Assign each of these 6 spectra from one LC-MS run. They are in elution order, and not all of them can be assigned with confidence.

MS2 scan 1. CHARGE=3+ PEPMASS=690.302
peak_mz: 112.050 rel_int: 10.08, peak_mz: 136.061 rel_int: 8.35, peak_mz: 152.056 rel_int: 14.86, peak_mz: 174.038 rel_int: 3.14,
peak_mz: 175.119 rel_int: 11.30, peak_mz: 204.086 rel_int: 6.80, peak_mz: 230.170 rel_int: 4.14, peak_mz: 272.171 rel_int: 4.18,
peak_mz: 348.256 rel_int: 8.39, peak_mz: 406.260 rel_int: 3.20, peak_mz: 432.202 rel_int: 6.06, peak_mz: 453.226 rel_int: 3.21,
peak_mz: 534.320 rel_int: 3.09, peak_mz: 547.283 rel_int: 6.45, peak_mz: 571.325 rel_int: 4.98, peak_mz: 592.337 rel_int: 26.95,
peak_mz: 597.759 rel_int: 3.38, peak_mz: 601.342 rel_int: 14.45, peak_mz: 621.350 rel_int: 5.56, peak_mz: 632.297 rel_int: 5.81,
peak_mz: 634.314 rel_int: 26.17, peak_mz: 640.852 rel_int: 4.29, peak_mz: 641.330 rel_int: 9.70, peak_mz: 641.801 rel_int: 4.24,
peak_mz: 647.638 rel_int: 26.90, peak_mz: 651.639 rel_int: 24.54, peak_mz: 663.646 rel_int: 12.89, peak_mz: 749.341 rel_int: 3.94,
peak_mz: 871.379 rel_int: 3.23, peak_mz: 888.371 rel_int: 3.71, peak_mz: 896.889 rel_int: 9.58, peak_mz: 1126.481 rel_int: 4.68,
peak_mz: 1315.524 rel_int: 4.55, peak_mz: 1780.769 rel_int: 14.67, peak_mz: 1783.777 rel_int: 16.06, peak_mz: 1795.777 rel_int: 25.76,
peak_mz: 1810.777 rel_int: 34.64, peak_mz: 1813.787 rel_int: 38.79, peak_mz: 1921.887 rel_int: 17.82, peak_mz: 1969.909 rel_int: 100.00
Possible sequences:
  [+304.2071]-TQSSS[+79.9663]C[+57.0215]ERDSPSTSR (prob. 0.50)
  [+304.2071]-TQSS[+79.9663]SC[+57.0215]ERDSPSTSR (prob. 0.40)
The peaks do not settle the modification site.
Labelled peaks for the first candidate:
peak_mz: 112.050 rel_int: 10.08 label: ?, peak_mz: 136.061 rel_int: 8.35 label: ?, peak_mz: 152.056 rel_int: 14.86 label: ?, peak_mz: 174.038 rel_int: 3.14 label: ?,
peak_mz: 175.119 rel_int: 11.30 label: y1, peak_mz: 204.086 rel_int: 6.80 label: ?, peak_mz: 230.170 rel_int: 4.14 label: ?, peak_mz: 272.171 rel_int: 4.18 label: ?,
peak_mz: 348.256 rel_int: 8.39 label: ?, peak_mz: 406.260 rel_int: 3.20 label: b1, peak_mz: 432.202 rel_int: 6.06 label: ?, peak_mz: 453.226 rel_int: 3.21 label: y8++,
peak_mz: 534.320 rel_int: 3.09 label: b2, peak_mz: 547.283 rel_int: 6.45 label: y5, peak_mz: 571.325 rel_int: 4.98 label: ?, peak_mz: 592.337 rel_int: 26.95 label: ?,
peak_mz: 597.759 rel_int: 3.38 label: y10++, peak_mz: 601.342 rel_int: 14.45 label: ?, peak_mz: 621.350 rel_int: 5.56 label: b3, peak_mz: 632.297 rel_int: 5.81 label: ?,
peak_mz: 634.314 rel_int: 26.17 label: y6, peak_mz: 640.852 rel_int: 4.29 label: ?, peak_mz: 641.330 rel_int: 9.70 label: ?, peak_mz: 641.801 rel_int: 4.24 label: ?,
peak_mz: 647.638 rel_int: 26.90 label: ?, peak_mz: 651.639 rel_int: 24.54 label: ?, peak_mz: 663.646 rel_int: 12.89 label: ?, peak_mz: 749.341 rel_int: 3.94 label: y7,
peak_mz: 871.379 rel_int: 3.23 label: ?, peak_mz: 888.371 rel_int: 3.71 label: ?, peak_mz: 896.889 rel_int: 9.58 label: ?, peak_mz: 1126.481 rel_int: 4.68 label: ?,
peak_mz: 1315.524 rel_int: 4.55 label: ?, peak_mz: 1780.769 rel_int: 14.67 label: ?, peak_mz: 1783.777 rel_int: 16.06 label: ?, peak_mz: 1795.777 rel_int: 25.76 label: ?,
peak_mz: 1810.777 rel_int: 34.64 label: ?, peak_mz: 1813.787 rel_int: 38.79 label: ?, peak_mz: 1921.887 rel_int: 17.82 label: ?, peak_mz: 1969.909 rel_int: 100.00 label: ?

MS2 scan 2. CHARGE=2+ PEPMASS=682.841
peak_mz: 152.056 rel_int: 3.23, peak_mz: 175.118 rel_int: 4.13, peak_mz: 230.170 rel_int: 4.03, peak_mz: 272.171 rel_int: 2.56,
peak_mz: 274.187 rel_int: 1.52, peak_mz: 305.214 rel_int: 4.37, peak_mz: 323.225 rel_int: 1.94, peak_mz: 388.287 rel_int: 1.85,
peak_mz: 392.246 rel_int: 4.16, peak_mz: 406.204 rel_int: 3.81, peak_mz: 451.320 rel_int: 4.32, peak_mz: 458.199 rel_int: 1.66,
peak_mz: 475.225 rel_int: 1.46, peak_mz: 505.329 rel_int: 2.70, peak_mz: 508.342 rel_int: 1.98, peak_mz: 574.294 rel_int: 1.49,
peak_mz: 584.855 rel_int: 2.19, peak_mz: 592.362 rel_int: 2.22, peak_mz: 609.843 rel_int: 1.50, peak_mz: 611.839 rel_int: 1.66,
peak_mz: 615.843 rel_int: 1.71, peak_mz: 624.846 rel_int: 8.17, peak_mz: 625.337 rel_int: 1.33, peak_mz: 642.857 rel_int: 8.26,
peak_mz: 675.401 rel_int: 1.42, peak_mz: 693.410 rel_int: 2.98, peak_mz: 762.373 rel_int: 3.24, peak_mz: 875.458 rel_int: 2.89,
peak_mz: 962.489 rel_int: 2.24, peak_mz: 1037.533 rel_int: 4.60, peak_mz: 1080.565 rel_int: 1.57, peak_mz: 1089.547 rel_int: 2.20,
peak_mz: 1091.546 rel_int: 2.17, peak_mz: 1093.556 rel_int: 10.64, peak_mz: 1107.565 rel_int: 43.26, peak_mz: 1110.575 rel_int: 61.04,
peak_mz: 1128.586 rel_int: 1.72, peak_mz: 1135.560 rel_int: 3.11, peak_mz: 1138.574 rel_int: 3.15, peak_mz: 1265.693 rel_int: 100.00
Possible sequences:
  [+304.2071]-SISTVS[+79.9663]SGSR (prob. 0.85)
Labelled peaks:
peak_mz: 152.056 rel_int: 3.23 label: ?, peak_mz: 175.118 rel_int: 4.13 label: y1, peak_mz: 230.170 rel_int: 4.03 label: ?, peak_mz: 272.171 rel_int: 2.56 label: ?,
peak_mz: 274.187 rel_int: 1.52 label: ?, peak_mz: 305.214 rel_int: 4.37 label: cleaved tag, peak_mz: 323.225 rel_int: 1.94 label: ?, peak_mz: 388.287 rel_int: 1.85 label: ?,
peak_mz: 392.246 rel_int: 4.16 label: b1, peak_mz: 406.204 rel_int: 3.81 label: y4, peak_mz: 451.320 rel_int: 4.32 label: ?, peak_mz: 458.199 rel_int: 1.66 label: ?,
peak_mz: 475.225 rel_int: 1.46 label: y5-H3PO4, peak_mz: 505.329 rel_int: 2.70 label: b2, peak_mz: 508.342 rel_int: 1.98 label: ?, peak_mz: 574.294 rel_int: 1.49 label: y6-H3PO4,
peak_mz: 584.855 rel_int: 2.19 label: ?, peak_mz: 592.362 rel_int: 2.22 label: b3, peak_mz: 609.843 rel_int: 1.50 label: ?, peak_mz: 611.839 rel_int: 1.66 label: ?,
peak_mz: 615.843 rel_int: 1.71 label: ?, peak_mz: 624.846 rel_int: 8.17 label: ?, peak_mz: 625.337 rel_int: 1.33 label: ?, peak_mz: 642.857 rel_int: 8.26 label: ?,
peak_mz: 675.401 rel_int: 1.42 label: b4-H2O, peak_mz: 693.410 rel_int: 2.98 label: b4, peak_mz: 762.373 rel_int: 3.24 label: y8-H3PO4, peak_mz: 875.458 rel_int: 2.89 label: y9-H3PO4,
peak_mz: 962.489 rel_int: 2.24 label: ?, peak_mz: 1037.533 rel_int: 4.60 label: ?, peak_mz: 1080.565 rel_int: 1.57 label: ?, peak_mz: 1089.547 rel_int: 2.20 label: ?,
peak_mz: 1091.546 rel_int: 2.17 label: ?, peak_mz: 1093.556 rel_int: 10.64 label: ?, peak_mz: 1107.565 rel_int: 43.26 label: ?, peak_mz: 1110.575 rel_int: 61.04 label: ?,
peak_mz: 1128.586 rel_int: 1.72 label: ?, peak_mz: 1135.560 rel_int: 3.11 label: ?, peak_mz: 1138.574 rel_int: 3.15 label: ?, peak_mz: 1265.693 rel_int: 100.00 label: ?

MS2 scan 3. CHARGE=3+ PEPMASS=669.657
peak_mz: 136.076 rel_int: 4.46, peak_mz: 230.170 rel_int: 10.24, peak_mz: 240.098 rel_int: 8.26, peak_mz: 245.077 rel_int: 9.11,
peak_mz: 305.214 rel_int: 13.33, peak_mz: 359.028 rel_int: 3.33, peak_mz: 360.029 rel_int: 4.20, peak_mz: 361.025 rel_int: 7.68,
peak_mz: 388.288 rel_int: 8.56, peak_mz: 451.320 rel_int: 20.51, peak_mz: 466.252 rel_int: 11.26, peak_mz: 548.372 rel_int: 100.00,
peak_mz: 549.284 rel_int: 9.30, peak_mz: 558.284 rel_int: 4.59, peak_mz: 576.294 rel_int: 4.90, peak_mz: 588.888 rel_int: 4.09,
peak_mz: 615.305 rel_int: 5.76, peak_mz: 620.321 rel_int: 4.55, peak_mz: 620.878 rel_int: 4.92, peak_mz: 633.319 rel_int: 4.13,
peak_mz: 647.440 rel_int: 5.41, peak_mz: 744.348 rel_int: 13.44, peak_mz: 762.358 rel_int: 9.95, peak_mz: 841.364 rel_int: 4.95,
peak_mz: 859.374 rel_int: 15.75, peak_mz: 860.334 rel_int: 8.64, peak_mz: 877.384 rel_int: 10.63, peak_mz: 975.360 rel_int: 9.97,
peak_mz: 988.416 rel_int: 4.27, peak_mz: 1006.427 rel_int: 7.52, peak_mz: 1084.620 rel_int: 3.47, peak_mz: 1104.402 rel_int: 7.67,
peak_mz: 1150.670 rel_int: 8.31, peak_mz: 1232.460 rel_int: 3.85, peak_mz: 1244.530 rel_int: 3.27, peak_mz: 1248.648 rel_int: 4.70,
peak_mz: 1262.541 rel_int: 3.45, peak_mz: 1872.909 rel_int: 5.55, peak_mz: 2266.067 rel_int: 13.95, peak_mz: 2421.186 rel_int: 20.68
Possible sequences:
  [+304.2071]-SS[+79.9663]DGEDEQQVPK[+304.2071] (prob. 0.60)
  [+304.2071]-S[+79.9663]SDGEDEQQVPK[+304.2071] (prob. 0.40)
The peaks do not settle the modification site.
Labelled peaks for the first candidate:
peak_mz: 136.076 rel_int: 4.46 label: ?, peak_mz: 230.170 rel_int: 10.24 label: ?, peak_mz: 240.098 rel_int: 8.26 label: ?, peak_mz: 245.077 rel_int: 9.11 label: internal-ED,
peak_mz: 305.214 rel_int: 13.33 label: cleaved tag, peak_mz: 359.028 rel_int: 3.33 label: ?, peak_mz: 360.029 rel_int: 4.20 label: ?, peak_mz: 361.025 rel_int: 7.68 label: ?,
peak_mz: 388.288 rel_int: 8.56 label: ?, peak_mz: 451.320 rel_int: 20.51 label: y1, peak_mz: 466.252 rel_int: 11.26 label: ?, peak_mz: 548.372 rel_int: 100.00 label: y2,
peak_mz: 549.284 rel_int: 9.30 label: ?, peak_mz: 558.284 rel_int: 4.59 label: ?, peak_mz: 576.294 rel_int: 4.90 label: b3-H3PO4, peak_mz: 588.888 rel_int: 4.09 label: ?,
peak_mz: 615.305 rel_int: 5.76 label: ?, peak_mz: 620.321 rel_int: 4.55 label: ?, peak_mz: 620.878 rel_int: 4.92 label: ?, peak_mz: 633.319 rel_int: 4.13 label: b4-H3PO4,
peak_mz: 647.440 rel_int: 5.41 label: y3, peak_mz: 744.348 rel_int: 13.44 label: ?, peak_mz: 762.358 rel_int: 9.95 label: b5-H3PO4, peak_mz: 841.364 rel_int: 4.95 label: ?,
peak_mz: 859.374 rel_int: 15.75 label: ?, peak_mz: 860.334 rel_int: 8.64 label: b5, peak_mz: 877.384 rel_int: 10.63 label: b6-H3PO4, peak_mz: 975.360 rel_int: 9.97 label: b6,
peak_mz: 988.416 rel_int: 4.27 label: ?, peak_mz: 1006.427 rel_int: 7.52 label: b7-H3PO4, peak_mz: 1084.620 rel_int: 3.47 label: ?, peak_mz: 1104.402 rel_int: 7.67 label: b7,
peak_mz: 1150.670 rel_int: 8.31 label: ?, peak_mz: 1232.460 rel_int: 3.85 label: b8, peak_mz: 1244.530 rel_int: 3.27 label: ?, peak_mz: 1248.648 rel_int: 4.70 label: ?,
peak_mz: 1262.541 rel_int: 3.45 label: b9-H3PO4, peak_mz: 1872.909 rel_int: 5.55 label: ?, peak_mz: 2266.067 rel_int: 13.95 label: ?, peak_mz: 2421.186 rel_int: 20.68 label: ?

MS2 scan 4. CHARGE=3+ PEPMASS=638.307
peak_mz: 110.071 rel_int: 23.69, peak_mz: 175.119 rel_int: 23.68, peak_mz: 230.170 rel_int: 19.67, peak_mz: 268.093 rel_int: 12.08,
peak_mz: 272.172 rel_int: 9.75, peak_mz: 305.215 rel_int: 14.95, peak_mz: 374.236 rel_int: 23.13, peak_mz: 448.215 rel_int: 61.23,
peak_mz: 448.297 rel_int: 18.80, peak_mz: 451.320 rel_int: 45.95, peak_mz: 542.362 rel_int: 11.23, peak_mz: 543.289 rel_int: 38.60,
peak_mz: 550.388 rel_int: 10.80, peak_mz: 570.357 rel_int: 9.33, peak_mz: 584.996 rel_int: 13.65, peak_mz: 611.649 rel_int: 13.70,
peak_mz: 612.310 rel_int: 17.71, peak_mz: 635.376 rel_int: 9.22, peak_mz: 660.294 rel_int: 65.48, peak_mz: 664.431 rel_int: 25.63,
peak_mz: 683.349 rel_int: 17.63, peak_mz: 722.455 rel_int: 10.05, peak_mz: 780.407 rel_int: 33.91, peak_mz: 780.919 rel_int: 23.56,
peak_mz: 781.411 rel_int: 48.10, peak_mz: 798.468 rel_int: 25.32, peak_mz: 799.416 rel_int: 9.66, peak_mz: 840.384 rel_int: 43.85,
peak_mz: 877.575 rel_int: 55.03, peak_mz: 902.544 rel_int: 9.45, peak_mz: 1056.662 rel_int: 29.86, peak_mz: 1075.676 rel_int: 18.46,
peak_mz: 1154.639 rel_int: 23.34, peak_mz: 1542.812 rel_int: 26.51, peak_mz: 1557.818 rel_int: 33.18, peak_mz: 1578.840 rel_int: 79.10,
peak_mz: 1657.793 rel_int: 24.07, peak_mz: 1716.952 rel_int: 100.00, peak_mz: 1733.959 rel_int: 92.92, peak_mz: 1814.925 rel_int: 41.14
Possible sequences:
  [+304.2071]-AK[+304.2071]S[+79.9663]PT[+79.9663]PDGSER (prob. 0.90)
Labelled peaks:
peak_mz: 110.071 rel_int: 23.69 label: ?, peak_mz: 175.119 rel_int: 23.68 label: y1, peak_mz: 230.170 rel_int: 19.67 label: ?, peak_mz: 268.093 rel_int: 12.08 label: ?,
peak_mz: 272.172 rel_int: 9.75 label: ?, peak_mz: 305.215 rel_int: 14.95 label: cleaved tag, peak_mz: 374.236 rel_int: 23.13 label: ?, peak_mz: 448.215 rel_int: 61.23 label: y4,
peak_mz: 448.297 rel_int: 18.80 label: ?, peak_mz: 451.320 rel_int: 45.95 label: ?, peak_mz: 542.362 rel_int: 11.23 label: ?, peak_mz: 543.289 rel_int: 38.60 label: ?,
peak_mz: 550.388 rel_int: 10.80 label: ?, peak_mz: 570.357 rel_int: 9.33 label: ?, peak_mz: 584.996 rel_int: 13.65 label: ?, peak_mz: 611.649 rel_int: 13.70 label: ?,
peak_mz: 612.310 rel_int: 17.71 label: ?, peak_mz: 635.376 rel_int: 9.22 label: ?, peak_mz: 660.294 rel_int: 65.48 label: y6, peak_mz: 664.431 rel_int: 25.63 label: ?,
peak_mz: 683.349 rel_int: 17.63 label: ?, peak_mz: 722.455 rel_int: 10.05 label: ?, peak_mz: 780.407 rel_int: 33.91 label: ?, peak_mz: 780.919 rel_int: 23.56 label: ?,
peak_mz: 781.411 rel_int: 48.10 label: ?, peak_mz: 798.468 rel_int: 25.32 label: ?, peak_mz: 799.416 rel_int: 9.66 label: ?, peak_mz: 840.384 rel_int: 43.85 label: y8-H3PO4,
peak_mz: 877.575 rel_int: 55.03 label: b3-H3PO4, peak_mz: 902.544 rel_int: 9.45 label: ?, peak_mz: 1056.662 rel_int: 29.86 label: ?, peak_mz: 1075.676 rel_int: 18.46 label: ?,
peak_mz: 1154.639 rel_int: 23.34 label: ?, peak_mz: 1542.812 rel_int: 26.51 label: ?, peak_mz: 1557.818 rel_int: 33.18 label: ?, peak_mz: 1578.840 rel_int: 79.10 label: ?,
peak_mz: 1657.793 rel_int: 24.07 label: ?, peak_mz: 1716.952 rel_int: 100.00 label: ?, peak_mz: 1733.959 rel_int: 92.92 label: ?, peak_mz: 1814.925 rel_int: 41.14 label: ?

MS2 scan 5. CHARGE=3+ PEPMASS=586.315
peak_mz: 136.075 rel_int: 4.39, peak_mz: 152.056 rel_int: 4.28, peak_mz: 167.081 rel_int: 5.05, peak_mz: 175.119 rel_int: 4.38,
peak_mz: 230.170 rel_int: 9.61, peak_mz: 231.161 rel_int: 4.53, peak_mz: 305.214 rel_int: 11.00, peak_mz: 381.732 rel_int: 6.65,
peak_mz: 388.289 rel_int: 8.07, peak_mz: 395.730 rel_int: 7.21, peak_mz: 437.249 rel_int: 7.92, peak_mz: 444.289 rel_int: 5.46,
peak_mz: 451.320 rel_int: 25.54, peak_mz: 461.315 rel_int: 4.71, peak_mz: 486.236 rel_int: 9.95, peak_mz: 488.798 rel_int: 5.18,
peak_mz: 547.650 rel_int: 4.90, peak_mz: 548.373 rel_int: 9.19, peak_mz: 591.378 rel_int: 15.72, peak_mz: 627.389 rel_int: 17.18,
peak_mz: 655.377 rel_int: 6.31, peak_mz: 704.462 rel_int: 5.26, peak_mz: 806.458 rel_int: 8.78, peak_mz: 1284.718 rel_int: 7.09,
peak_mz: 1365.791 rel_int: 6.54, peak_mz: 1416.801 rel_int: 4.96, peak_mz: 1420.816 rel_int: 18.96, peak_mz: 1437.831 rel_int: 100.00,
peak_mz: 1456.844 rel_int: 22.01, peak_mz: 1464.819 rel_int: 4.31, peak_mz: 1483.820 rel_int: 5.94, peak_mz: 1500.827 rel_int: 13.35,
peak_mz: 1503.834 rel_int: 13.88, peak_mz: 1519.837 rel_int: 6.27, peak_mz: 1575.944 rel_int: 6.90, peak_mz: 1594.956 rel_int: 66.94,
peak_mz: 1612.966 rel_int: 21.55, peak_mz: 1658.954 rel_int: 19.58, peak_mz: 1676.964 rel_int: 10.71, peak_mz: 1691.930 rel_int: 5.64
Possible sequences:
  [+304.2071]-RPS[+79.9663]YTLGM[+15.9949]K[+304.2071] (prob. 0.90)
  [+304.2071]-RPSY[+79.9663]TLGM[+15.9949]K[+304.2071] (prob. 0.05)
The peaks do not settle the modification site.
Labelled peaks for the first candidate:
peak_mz: 136.075 rel_int: 4.39 label: imm(Y), peak_mz: 152.056 rel_int: 4.28 label: ?, peak_mz: 167.081 rel_int: 5.05 label: ?, peak_mz: 175.119 rel_int: 4.38 label: ?,
peak_mz: 230.170 rel_int: 9.61 label: ?, peak_mz: 231.161 rel_int: 4.53 label: b1++, peak_mz: 305.214 rel_int: 11.00 label: cleaved tag, peak_mz: 381.732 rel_int: 6.65 label: ?,
peak_mz: 388.289 rel_int: 8.07 label: ?, peak_mz: 395.730 rel_int: 7.21 label: b4-H3PO4++, peak_mz: 437.249 rel_int: 7.92 label: ?, peak_mz: 444.289 rel_int: 5.46 label: ?,
peak_mz: 451.320 rel_int: 25.54 label: y1, peak_mz: 461.315 rel_int: 4.71 label: b1, peak_mz: 486.236 rel_int: 9.95 label: b5-H2O++, peak_mz: 488.798 rel_int: 5.18 label: ?,
peak_mz: 547.650 rel_int: 4.90 label: ?, peak_mz: 548.373 rel_int: 9.19 label: ?, peak_mz: 591.378 rel_int: 15.72 label: y3-CH4SO, peak_mz: 627.389 rel_int: 17.18 label: b3-H3PO4,
peak_mz: 655.377 rel_int: 6.31 label: y3, peak_mz: 704.462 rel_int: 5.26 label: y4-CH4SO, peak_mz: 806.458 rel_int: 8.78 label: ?, peak_mz: 1284.718 rel_int: 7.09 label: ?,
peak_mz: 1365.791 rel_int: 6.54 label: ?, peak_mz: 1416.801 rel_int: 4.96 label: ?, peak_mz: 1420.816 rel_int: 18.96 label: ?, peak_mz: 1437.831 rel_int: 100.00 label: ?,
peak_mz: 1456.844 rel_int: 22.01 label: ?, peak_mz: 1464.819 rel_int: 4.31 label: ?, peak_mz: 1483.820 rel_int: 5.94 label: ?, peak_mz: 1500.827 rel_int: 13.35 label: ?,
peak_mz: 1503.834 rel_int: 13.88 label: ?, peak_mz: 1519.837 rel_int: 6.27 label: ?, peak_mz: 1575.944 rel_int: 6.90 label: ?, peak_mz: 1594.956 rel_int: 66.94 label: ?,
peak_mz: 1612.966 rel_int: 21.55 label: ?, peak_mz: 1658.954 rel_int: 19.58 label: ?, peak_mz: 1676.964 rel_int: 10.71 label: ?, peak_mz: 1691.930 rel_int: 5.64 label: ?

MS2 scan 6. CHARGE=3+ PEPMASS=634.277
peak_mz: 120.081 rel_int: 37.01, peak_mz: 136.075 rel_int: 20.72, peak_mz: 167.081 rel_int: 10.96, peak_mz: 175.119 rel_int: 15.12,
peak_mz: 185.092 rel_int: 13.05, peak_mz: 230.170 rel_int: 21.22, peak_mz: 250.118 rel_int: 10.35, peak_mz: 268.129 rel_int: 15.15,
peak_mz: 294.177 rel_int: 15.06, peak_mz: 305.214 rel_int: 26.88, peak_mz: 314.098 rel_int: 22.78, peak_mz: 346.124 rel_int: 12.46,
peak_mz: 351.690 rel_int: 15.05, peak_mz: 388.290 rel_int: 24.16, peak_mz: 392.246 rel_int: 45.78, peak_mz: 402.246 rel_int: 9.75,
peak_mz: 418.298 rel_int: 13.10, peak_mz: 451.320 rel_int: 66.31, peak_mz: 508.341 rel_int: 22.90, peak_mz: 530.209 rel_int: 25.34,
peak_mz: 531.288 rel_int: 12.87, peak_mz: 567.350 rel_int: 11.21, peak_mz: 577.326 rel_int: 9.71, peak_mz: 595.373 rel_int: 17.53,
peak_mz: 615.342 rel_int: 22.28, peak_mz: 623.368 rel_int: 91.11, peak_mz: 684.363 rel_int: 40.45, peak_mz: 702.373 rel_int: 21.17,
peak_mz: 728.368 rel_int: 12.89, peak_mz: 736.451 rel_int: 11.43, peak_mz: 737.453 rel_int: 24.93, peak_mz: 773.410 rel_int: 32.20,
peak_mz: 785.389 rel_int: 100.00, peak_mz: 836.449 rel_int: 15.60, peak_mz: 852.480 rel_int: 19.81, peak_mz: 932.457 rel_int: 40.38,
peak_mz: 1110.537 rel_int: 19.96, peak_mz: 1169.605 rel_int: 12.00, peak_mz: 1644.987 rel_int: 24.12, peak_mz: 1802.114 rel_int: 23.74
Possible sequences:
  [+304.2071]-SPS[+79.9663]GSAFGS[+79.9663]QENLR (prob. 0.65)
  [+304.2071]-SPSGS[+79.9663]AFGS[+79.9663]QENLR (prob. 0.30)
The peaks do not settle the modification site.
Labelled peaks for the first candidate:
peak_mz: 120.081 rel_int: 37.01 label: imm(F), peak_mz: 136.075 rel_int: 20.72 label: ?, peak_mz: 167.081 rel_int: 10.96 label: ?, peak_mz: 175.119 rel_int: 15.12 label: y1,
peak_mz: 185.092 rel_int: 13.05 label: ?, peak_mz: 230.170 rel_int: 21.22 label: ?, peak_mz: 250.118 rel_int: 10.35 label: ?, peak_mz: 268.129 rel_int: 15.15 label: ?,
peak_mz: 294.177 rel_int: 15.06 label: ?, peak_mz: 305.214 rel_int: 26.88 label: cleaved tag, peak_mz: 314.098 rel_int: 22.78 label: ?, peak_mz: 346.124 rel_int: 12.46 label: ?,
peak_mz: 351.690 rel_int: 15.05 label: ?, peak_mz: 388.290 rel_int: 24.16 label: ?, peak_mz: 392.246 rel_int: 45.78 label: b1, peak_mz: 402.246 rel_int: 9.75 label: y3,
peak_mz: 418.298 rel_int: 13.10 label: ?, peak_mz: 451.320 rel_int: 66.31 label: ?, peak_mz: 508.341 rel_int: 22.90 label: ?, peak_mz: 530.209 rel_int: 25.34 label: ?,
peak_mz: 531.288 rel_int: 12.87 label: y4, peak_mz: 567.350 rel_int: 11.21 label: ?, peak_mz: 577.326 rel_int: 9.71 label: ?, peak_mz: 595.373 rel_int: 17.53 label: ?,
peak_mz: 615.342 rel_int: 22.28 label: b4-H3PO4, peak_mz: 623.368 rel_int: 91.11 label: ?, peak_mz: 684.363 rel_int: 40.45 label: ?, peak_mz: 702.373 rel_int: 21.17 label: b5-H3PO4,
peak_mz: 728.368 rel_int: 12.89 label: y6-H3PO4, peak_mz: 736.451 rel_int: 11.43 label: ?, peak_mz: 737.453 rel_int: 24.93 label: ?, peak_mz: 773.410 rel_int: 32.20 label: b6-H3PO4,
peak_mz: 785.389 rel_int: 100.00 label: y7-H3PO4, peak_mz: 836.449 rel_int: 15.60 label: ?, peak_mz: 852.480 rel_int: 19.81 label: ?, peak_mz: 932.457 rel_int: 40.38 label: y8-H3PO4,
peak_mz: 1110.537 rel_int: 19.96 label: ?, peak_mz: 1169.605 rel_int: 12.00 label: ?, peak_mz: 1644.987 rel_int: 24.12 label: ?, peak_mz: 1802.114 rel_int: 23.74 label: ?

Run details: Species: Mus musculus. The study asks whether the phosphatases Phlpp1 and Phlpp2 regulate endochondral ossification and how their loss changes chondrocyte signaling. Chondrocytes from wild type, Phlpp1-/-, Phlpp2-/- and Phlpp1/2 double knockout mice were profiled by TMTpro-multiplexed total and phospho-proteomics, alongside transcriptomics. The sample: material: chondrocytes; extract: phosphopeptide enriched (Fe-NTA); fraction: 05. Digested with trypsin. Spectra from Orbitrap Fusion Lumos.